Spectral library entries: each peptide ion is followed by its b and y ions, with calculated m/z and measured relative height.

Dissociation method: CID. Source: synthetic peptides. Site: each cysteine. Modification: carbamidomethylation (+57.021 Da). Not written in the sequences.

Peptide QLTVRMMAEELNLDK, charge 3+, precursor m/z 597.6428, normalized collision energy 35
262.140	7	y2
430.728	13	b7++
466.240	13	y8++
489.267	33	y4
602.351	13	y5
675.331	20	y11++
724.865	20	y12++
731.393	27	y6
765.394	13	b13++
775.389	100	y13++
822.908	13	b14++
860.436	33	y7
931.473	40	y8

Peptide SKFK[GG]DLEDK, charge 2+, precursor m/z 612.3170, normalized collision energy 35
216.134	19	b2
262.140	47	y2
310.150	1	y5++
363.203	14	b3
391.182	11	y3
481.751	3	b7++
504.266	93	y4
539.264	3	b8++
568.801	19	y8++
605.341	21	b4
619.293	18	y5
720.367	64	b5
833.452	17	b6
861.431	44	y6
962.494	68	b7
1008.500	100	y7
1077.521	38	b8

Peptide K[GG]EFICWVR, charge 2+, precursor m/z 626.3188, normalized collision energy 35
274.187	12	y2
310.652	2	y4++
367.194	5	y5++
372.188	24	b2
440.729	5	y6++
460.267	26	y3
489.729	24	b6++
505.250	6	y7++
519.256	27	b3
539.263	4	b7++
620.297	49	y4
632.340	5	b4
733.381	35	y5
792.371	11	b5
880.450	100	y6
978.450	9	b6
1009.492	12	y7
1077.519	19	b7

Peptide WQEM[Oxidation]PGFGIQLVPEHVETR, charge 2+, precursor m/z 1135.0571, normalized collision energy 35
405.209	3	y3
444.188	2	b3
504.278	2	y4
591.223	4	b4
641.337	7	y5
770.379	2	y6
791.423	2	y14++
839.949	5	y15++
867.432	100	y7
883.422	2	b15++
892.366	2	b7
913.467	5	y16++
932.956	2	b16++
949.387	1	b8
966.500	14	y8
977.988	4	y17++
1042.017	2	y18++
1062.471	3	b9
1079.584	7	y9
1190.530	5	b10
1207.643	10	y10
1303.614	4	b11
1320.727	3	y11
1377.749	9	y12
1402.682	25	b12
1524.817	2	y13
1581.838	1	y14
1628.778	2	b14
1678.891	17	y15
1864.905	2	b16
1993.948	2	b17

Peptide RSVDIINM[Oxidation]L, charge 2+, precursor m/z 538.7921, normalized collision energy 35
279.137	11	y2
343.209	4	b3
393.180	39	y3
399.727	4	b7++
458.236	5	b4
473.245	100	b8++
506.264	38	y4
571.320	31	b5
619.348	2	y5
684.404	54	b6
734.375	2	y6
798.447	18	b7
945.482	6	b8

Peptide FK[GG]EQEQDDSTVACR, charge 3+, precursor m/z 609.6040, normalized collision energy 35
175.119	2	y1
253.131	3	y4++
303.655	5	y5++
324.161	1	b4++
335.150	16	y2
347.171	2	y6++
388.682	6	b5++
390.214	15	b2
404.685	2	y7++
406.187	100	y3
452.712	18	b6++
462.198	3	y8++
505.255	71	y4
510.225	36	b7++
519.256	10	b3
526.227	11	y9++
567.739	60	b8++
590.749	26	y10++
606.303	3	y5
647.315	15	b4
654.778	6	y11++
661.778	18	b10++
693.335	47	y6
711.313	45	b11++
719.299	7	y12++
746.831	13	b12++
776.357	16	b5
808.362	17	y7
826.846	6	b13++
840.368	7	y13++
904.416	7	b6
923.389	14	y8
1019.443	5	b7
1051.447	1	y9
1134.470	3	b8
1221.502	1	b9

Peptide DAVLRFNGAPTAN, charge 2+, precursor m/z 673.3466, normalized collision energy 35
286.140	2	b3
399.224	1	b4
402.198	65	y4
473.235	5	y5
474.238	1	y9++
521.277	1	b10++
530.257	9	y6
555.325	8	b5
571.801	3	b11++
580.315	2	y11++
607.320	28	b12++
644.300	3	y7
702.393	4	b6
791.368	5	y8
816.436	13	b7
873.458	6	b8
944.495	100	b9
947.469	5	y9
1060.553	5	y10
1142.595	4	b11
1213.632	3	b12

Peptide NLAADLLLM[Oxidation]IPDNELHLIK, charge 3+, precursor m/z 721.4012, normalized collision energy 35
228.134	4	b2
299.171	4	b3
370.208	1	b4
539.798	3	y9++
669.858	4	y11++
711.404	1	b7
782.942	7	y13++
839.484	5	y14++
896.997	14	y15++
932.516	38	y16++
968.035	100	y17++
1078.589	4	y9

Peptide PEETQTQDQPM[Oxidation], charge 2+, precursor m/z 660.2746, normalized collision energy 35
227.103	2	b2
263.106	68	y2
356.145	9	b3
391.165	7	y3
457.193	7	b4
506.192	24	y4
585.251	43	b5
634.250	31	y5
686.299	18	b6
735.298	46	y6
814.358	36	b7
863.356	7	y7
929.385	19	b8
964.404	14	y8
1057.443	100	b9

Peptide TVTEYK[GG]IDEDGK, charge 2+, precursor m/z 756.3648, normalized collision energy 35
302.171	3	b3
319.161	7	y3
431.214	3	b4
448.204	10	y4
532.767	1	b8++
541.262	17	y8++
563.231	28	y5
594.277	3	b5
597.288	4	b9++
605.783	2	y9++
656.307	100	y10++
676.315	31	y6
705.841	2	y11++
836.415	9	b6
918.453	27	y7
949.499	10	b7
1064.526	8	b8
1081.516	30	y8
1193.568	5	b9
1210.559	11	y9
1308.595	8	b10
1311.606	24	y10
1365.617	1	b11